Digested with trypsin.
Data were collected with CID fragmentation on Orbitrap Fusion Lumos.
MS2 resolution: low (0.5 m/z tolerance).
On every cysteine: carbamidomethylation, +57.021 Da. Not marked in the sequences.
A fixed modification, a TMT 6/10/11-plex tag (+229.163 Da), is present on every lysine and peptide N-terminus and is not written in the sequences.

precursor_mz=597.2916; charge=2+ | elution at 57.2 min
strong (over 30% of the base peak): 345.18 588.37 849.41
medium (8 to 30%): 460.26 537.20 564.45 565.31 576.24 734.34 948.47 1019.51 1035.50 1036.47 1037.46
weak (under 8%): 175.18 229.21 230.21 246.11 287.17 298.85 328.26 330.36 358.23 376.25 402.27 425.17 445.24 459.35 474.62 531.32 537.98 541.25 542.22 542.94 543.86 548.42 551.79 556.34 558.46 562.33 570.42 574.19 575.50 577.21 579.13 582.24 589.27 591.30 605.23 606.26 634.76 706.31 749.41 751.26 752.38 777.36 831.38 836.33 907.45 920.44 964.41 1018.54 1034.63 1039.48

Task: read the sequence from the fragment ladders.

The precursor, m/z 597.2916 with charge state 2+, has neutral mass 1192.569 Da.

We read the y series from the C-terminus, starting from water plus a proton (19.018):
y1 175.18: +156.16 = R
y3 345.18: +170.00 = a gap (could be A + V, or G + L/I, in either order)
y4 460.26: +115.08 = D
y6 749.41: +289.15 = a gap (could be C(+57.02) + E, in either order)
y7 836.33: +86.92 = S
y8 907.45: +71.12 = A
The whole peptide (MH+) lies 286.13 above the last y ion, matching G with the terminal +229.16

b series, read from the N-terminus, beginning at a proton (1.007):
b1 287.17: +286.16 = G with the terminal +229.16
b2 358.23: +71.06 = A
b3 445.24: +87.01 = S
b4 605.23: +159.99 = C(+57.02)
b5 734.34: +129.11 = E
b6 849.41: +115.07 = D
b7 948.47: +99.06 = V
b8 1019.51: +71.04 = A
Beyond the last b ion, up to the whole peptide (MH+, less water): 156.06 = R

The match is GASCEDVAR (calculated mass 1192.571 Da).

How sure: 99%
Peak labels: 175.18 y1, 229.21 y2-17, 287.17 b1, 330.36 a2, 345.18 y3, 358.23 b2, 445.24 b3, 460.26 y4, 588.37 precursor-18^2+, 605.23 b4, 606.26 b4 iso1, 706.31 a5, 734.34 b5, 749.41 y6, 836.33 y7, 849.41 b6, 907.45 y8, 948.47 b7, 1019.51 b8